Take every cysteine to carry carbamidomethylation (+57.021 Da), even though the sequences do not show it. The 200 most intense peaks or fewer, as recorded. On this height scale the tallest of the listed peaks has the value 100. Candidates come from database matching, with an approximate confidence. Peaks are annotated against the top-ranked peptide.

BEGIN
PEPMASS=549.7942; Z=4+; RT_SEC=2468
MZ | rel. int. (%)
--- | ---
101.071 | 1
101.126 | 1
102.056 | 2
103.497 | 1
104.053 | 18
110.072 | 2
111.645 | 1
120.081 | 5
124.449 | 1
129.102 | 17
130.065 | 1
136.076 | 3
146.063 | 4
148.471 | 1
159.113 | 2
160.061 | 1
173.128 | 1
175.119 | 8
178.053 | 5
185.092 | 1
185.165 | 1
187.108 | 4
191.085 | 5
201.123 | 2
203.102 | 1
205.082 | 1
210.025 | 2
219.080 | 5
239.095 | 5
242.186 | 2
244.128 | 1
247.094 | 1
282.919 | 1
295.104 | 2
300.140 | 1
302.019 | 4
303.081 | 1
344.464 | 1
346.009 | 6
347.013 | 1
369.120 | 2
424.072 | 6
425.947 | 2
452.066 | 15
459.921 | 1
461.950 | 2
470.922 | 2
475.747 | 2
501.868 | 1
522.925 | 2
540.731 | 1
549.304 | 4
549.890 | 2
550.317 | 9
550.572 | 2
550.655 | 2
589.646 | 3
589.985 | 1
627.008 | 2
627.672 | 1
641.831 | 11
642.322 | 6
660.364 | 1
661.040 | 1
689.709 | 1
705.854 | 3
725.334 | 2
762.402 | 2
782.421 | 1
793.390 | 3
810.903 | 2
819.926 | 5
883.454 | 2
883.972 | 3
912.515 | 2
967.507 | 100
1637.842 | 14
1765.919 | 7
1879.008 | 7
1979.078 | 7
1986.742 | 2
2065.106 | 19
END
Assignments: y1 175.119, y8 967.507, y11^2 641.831, y12^2 705.854, y13^2 762.402, y14 1637.842, y15 1765.919, y15^2 883.454, y16 1879.008, y16^3 627.008, y18 2065.106, b2 219.080, y8-17^2 475.747, y14-17^2 810.903, b3-18 300.140, a2 191.085, SV-28 internal 159.113, SL-28 internal 173.128, PS internal 185.092, SV internal 187.108, SL internal 201.123, LK internal 242.186, immonium Q 101.071, immonium M 104.053, immonium H 110.072
Suggested sequence: MSVLKNLQSLDPSHRISDR
Confidence: very strong, 99%
Modifications: none; Chemical formula: C92H158N30O30S; Intensity explained: 58%; Bonds covered: 10 of 18; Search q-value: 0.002; Protein: Cholecystokinin (Cck, P09240); Taxon: Mus musculus; Order taken from the database: S9-D11, P12-D18

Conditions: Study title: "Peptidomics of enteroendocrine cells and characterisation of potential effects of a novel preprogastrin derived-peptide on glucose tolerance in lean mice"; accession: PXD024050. The sample derives from Mus musculus. Protease digestion: not performed. Acquisition instrument: Q Exactive.